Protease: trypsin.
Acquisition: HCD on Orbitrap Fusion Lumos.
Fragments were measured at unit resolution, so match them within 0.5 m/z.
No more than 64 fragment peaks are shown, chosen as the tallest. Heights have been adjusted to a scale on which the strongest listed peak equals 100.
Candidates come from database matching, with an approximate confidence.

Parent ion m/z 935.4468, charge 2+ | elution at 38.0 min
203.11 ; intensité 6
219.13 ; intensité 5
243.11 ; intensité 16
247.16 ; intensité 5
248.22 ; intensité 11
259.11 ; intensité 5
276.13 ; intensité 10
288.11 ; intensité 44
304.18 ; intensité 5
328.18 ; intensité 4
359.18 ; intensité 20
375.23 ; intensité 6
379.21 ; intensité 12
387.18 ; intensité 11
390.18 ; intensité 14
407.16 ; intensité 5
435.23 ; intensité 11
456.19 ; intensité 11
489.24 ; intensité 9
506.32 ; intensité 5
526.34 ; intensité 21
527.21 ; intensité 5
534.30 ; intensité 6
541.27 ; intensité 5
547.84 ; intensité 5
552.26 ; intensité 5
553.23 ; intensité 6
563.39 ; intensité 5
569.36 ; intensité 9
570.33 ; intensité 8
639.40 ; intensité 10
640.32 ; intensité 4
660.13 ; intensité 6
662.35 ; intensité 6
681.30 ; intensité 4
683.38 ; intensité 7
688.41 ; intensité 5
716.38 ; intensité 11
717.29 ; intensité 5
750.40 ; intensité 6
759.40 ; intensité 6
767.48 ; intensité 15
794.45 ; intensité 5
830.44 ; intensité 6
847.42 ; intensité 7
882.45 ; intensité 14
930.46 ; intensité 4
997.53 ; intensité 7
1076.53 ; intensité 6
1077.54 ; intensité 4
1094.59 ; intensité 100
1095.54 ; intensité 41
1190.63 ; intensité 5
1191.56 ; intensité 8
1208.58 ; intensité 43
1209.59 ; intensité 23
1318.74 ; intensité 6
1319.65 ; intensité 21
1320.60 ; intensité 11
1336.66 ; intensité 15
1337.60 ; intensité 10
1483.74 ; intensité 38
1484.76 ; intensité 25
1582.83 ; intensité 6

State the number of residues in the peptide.
16 amino acid residues.

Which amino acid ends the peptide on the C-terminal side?
Lysine, written K.

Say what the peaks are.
[(248.22, "y2"), (379.21, "y3"), (526.34, "y4"), (639.40, "y5"), (767.48, "y6"), (882.45, "y7"), (997.53, "y8"), (1094.59, "y9"), (547.84, "y9++"), (1208.58, "y10"), (1336.66, "y11"), (1483.74, "y12"), (1582.83, "y13"), (288.11, "b3"), (387.18, "b4"), (534.30, "b5"), (662.35, "b6"), (750.40, "y6-NH3"), (1076.53, "y9-H2O"), (1190.63, "y10-H2O"), (1191.56, "y10-NH3"), (1318.74, "y11-H2O"), (1319.65, "y11-NH3"), (759.40, "b7-NH3"), (359.18, "a4"), (506.32, "a5"), (527.21, "y4 isotope"), (640.32, "y5 isotope"), (1095.54, "y9 isotope"), (1209.59, "y10 isotope"), (1320.60, "y11-NH3 isotope"), (1337.60, "y11 isotope"), (1484.76, "y12 isotope")]

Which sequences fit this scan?
- VGMVFQNPDDQLFMTK 0.99